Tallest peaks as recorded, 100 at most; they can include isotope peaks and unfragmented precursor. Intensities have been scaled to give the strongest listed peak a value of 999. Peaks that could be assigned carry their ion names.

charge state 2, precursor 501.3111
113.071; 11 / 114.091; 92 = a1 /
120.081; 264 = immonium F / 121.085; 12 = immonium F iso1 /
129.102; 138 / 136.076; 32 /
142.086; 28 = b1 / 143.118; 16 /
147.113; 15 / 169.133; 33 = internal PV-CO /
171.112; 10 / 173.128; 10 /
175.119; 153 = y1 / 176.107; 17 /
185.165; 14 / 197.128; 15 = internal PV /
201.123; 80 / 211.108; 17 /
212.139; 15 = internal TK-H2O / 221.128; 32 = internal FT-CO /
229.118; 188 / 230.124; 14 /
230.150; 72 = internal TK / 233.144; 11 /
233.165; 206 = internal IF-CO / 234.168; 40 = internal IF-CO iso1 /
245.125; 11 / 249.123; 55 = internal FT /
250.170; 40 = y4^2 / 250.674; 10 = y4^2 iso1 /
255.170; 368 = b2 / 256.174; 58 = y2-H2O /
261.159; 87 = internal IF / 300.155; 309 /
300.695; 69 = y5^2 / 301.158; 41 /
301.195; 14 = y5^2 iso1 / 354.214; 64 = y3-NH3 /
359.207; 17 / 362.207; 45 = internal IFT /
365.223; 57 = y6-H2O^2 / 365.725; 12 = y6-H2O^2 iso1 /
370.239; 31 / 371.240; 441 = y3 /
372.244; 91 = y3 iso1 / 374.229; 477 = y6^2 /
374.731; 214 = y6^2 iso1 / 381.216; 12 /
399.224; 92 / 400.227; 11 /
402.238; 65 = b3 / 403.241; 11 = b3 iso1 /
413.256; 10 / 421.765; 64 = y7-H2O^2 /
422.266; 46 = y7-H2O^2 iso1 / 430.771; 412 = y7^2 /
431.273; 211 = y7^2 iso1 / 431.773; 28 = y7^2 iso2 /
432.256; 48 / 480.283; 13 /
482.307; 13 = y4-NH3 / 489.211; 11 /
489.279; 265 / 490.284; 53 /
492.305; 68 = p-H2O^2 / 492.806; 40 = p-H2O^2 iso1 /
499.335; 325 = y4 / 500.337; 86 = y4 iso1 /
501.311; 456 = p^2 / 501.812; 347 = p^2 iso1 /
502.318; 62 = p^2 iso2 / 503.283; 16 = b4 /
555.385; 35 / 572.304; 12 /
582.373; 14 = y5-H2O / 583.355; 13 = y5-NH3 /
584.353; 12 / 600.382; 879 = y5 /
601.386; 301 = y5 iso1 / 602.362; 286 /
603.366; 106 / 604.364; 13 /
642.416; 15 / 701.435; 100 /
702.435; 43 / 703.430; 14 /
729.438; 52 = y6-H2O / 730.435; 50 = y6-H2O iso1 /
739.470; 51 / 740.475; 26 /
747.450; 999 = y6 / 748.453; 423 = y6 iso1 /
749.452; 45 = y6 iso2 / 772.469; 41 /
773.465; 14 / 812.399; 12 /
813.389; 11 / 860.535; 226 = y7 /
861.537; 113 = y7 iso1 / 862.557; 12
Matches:
1. [+42.0106]-VIFTKPVR (99%)
Intensity explained: 79%
Bond coverage: 6 of 7
From protein: U5 small nuclear ribonucleoprotein TSSC4 (TSSC4, Q9Y5U2)
Location: 213-220
Taxon: Homo sapiens
Measured neutral mass: 1000.608 Da

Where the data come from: In terms of species, the sample is from Homo sapiens. The protein sample was treated with trypsin for digestion. The fragments were produced by HCD.